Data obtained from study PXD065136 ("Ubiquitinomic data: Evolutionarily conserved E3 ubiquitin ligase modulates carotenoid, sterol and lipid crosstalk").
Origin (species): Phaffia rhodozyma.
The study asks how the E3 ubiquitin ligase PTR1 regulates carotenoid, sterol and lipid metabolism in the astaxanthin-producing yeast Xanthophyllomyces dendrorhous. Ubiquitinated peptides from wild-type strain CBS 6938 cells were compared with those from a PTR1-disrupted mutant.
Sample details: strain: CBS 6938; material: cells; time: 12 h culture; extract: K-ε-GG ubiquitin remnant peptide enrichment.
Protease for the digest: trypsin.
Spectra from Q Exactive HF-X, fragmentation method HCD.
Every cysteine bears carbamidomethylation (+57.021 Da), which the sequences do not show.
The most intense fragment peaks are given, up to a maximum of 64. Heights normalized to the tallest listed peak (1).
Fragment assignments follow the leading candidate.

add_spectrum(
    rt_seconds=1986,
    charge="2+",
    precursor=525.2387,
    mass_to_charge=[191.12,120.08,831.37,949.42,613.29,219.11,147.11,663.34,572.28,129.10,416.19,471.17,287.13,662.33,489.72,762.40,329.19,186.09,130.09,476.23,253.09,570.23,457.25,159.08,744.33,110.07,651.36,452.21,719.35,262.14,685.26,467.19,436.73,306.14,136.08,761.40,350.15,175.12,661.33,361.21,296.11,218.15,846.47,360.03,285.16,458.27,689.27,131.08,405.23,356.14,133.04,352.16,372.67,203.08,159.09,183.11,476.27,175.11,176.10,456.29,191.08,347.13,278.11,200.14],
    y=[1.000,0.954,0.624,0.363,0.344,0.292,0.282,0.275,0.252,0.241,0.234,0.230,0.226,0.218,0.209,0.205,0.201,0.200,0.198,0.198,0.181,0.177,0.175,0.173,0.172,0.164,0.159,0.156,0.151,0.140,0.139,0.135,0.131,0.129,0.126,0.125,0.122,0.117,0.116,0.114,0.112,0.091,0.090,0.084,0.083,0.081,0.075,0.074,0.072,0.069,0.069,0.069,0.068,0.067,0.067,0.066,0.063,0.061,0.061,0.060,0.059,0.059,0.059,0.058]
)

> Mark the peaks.
147.11 -> y1 +K, 262.14 -> y2 +D, 361.21 -> y3 +V, 476.23 -> y4 +D, 613.29 -> y5 +H, 744.33 -> y6 +M, 372.67 -> y6(2+), 831.37 -> y7 +S, 416.19 -> y7(2+), 489.72 -> y8(2+) +F, 219.11 -> b2 +AF, 306.14 -> b3 +S, 689.27 -> b6 +MHD, 129.10 -> y1-18, 130.09 -> y1-17, 191.12 -> a2, 253.09 -> int HD, 352.16 -> int HDV, 356.14 -> int SMH, 467.19 -> int HDVD, 471.17 -> int SMHD, 110.07 -> imm H, 120.08 -> imm F

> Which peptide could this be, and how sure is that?
AFSMHDVDK, 0.99

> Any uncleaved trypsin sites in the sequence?
No missed sites.

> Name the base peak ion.
m/z 191.12 is a2: the first 2 residues (AF), charge 1+, minus CO.

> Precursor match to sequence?
Theoretical m/z = 525.2397, thus error = -1.8 ppm.